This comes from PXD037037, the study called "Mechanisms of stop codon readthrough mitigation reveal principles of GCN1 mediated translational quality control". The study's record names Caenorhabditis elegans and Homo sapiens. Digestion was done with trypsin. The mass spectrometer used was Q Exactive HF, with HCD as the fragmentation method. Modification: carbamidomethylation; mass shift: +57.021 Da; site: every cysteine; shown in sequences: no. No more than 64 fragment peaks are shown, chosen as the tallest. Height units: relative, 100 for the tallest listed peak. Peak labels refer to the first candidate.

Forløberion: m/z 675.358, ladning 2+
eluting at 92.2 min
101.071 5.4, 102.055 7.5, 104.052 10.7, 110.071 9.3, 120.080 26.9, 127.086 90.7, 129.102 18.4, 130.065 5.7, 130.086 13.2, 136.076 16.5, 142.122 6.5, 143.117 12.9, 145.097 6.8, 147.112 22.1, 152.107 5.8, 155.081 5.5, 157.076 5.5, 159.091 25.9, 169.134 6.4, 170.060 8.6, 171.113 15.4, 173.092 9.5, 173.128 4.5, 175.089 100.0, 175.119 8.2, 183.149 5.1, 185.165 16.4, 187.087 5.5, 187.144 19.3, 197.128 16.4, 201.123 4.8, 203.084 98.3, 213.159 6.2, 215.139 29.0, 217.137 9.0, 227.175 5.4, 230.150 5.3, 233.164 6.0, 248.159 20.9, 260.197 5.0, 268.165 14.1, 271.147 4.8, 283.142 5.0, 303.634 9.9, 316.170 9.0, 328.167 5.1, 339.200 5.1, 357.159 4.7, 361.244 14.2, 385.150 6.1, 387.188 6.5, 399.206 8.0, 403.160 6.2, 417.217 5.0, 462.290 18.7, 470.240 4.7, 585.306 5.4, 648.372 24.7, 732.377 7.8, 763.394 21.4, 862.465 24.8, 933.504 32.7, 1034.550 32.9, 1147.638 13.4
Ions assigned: 147.112 y1, 248.159 y2, 361.244 y3, 462.290 y4, 648.372 y5, 763.394 y6, 862.465 y7, 933.504 y8, 1034.550 y9, 1147.638 y10, 203.084 b2, 316.170 b3, 417.217 b4, 129.102 y1-H2O, 130.086 y1-NH3, 230.150 y2-H2O, 399.206 b4-H2O, 470.240 b5-H2O, 175.089 a2, 143.117 int(AV-CO), 145.097 int(TA-CO), 155.081 int(TA-H2O), 171.113 int(AV), 173.092 int(TA), 187.144 int(LT-CO), 197.128 int(LT-H2O), 215.139 int(LT), 385.150 int(DWT-H2O), 387.188 int(TAVD), 403.160 int(DWT), 104.052 imm. M, 159.091 imm. W
Plausible peptides:
1) AMLTAVDWTLTK, 0.99
Monoisotopic mass: 1348.7061 Da
Backbone bonds with an ion: 10 of 11
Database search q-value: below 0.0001
From protein: Endoplasmic reticulum transmembrane helix translocase (ATP13A1, Q9HD20)
Protein positions: 593-604
Organism: Homo sapiens
Observed mass: 1348.701 Da
Order not shown by the fragments: A1-M2